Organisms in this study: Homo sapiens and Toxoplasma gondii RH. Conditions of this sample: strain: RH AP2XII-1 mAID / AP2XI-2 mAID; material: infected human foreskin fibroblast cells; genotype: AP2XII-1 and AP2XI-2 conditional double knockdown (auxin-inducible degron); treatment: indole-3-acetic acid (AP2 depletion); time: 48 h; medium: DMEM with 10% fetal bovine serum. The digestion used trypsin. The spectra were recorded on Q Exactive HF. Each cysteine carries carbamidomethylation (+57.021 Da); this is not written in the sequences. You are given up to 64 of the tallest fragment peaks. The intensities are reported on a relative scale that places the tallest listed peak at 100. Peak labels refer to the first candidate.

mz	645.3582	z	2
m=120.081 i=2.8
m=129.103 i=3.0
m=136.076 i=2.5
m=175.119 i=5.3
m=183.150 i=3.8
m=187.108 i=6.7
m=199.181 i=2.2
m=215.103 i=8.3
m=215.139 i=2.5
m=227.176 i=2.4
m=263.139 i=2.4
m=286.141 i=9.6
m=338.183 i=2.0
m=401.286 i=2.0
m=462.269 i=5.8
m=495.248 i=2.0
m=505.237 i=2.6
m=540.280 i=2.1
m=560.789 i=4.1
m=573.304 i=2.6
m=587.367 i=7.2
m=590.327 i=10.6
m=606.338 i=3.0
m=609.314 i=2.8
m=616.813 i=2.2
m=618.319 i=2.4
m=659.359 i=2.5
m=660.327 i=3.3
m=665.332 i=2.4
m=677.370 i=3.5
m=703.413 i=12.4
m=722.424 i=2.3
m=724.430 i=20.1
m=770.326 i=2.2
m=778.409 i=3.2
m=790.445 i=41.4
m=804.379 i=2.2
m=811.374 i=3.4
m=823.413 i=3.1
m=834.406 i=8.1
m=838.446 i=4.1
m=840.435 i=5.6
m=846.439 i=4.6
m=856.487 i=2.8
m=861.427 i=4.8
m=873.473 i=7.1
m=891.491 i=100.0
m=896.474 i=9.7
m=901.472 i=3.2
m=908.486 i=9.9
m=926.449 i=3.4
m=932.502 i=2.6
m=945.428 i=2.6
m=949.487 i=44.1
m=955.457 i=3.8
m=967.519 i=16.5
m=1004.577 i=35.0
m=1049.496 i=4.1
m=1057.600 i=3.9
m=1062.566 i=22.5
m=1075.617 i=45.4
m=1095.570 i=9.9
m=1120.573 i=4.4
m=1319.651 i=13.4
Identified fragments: {"y1": 175.12, "y4": 462.27, "y5": 590.33, "y6": 703.41, "y7": 790.45, "y8": 891.49, "y9": 1004.58, "y10": 1075.62, "b2": 215.10, "b3": 286.14, "y5-NH3": 573.30, "y10-H2O": 1057.60, "a2": 187.11, "internal-LT": 215.14}
Peptide call: DVALTSLQSLSR (0.99)
Mods: none; Calculated monoisotopic mass: 1288.6987 Da; Matched intensity: 50%; Protein's organism: Toxoplasma gondii; Measured neutral mass: 1288.702 Da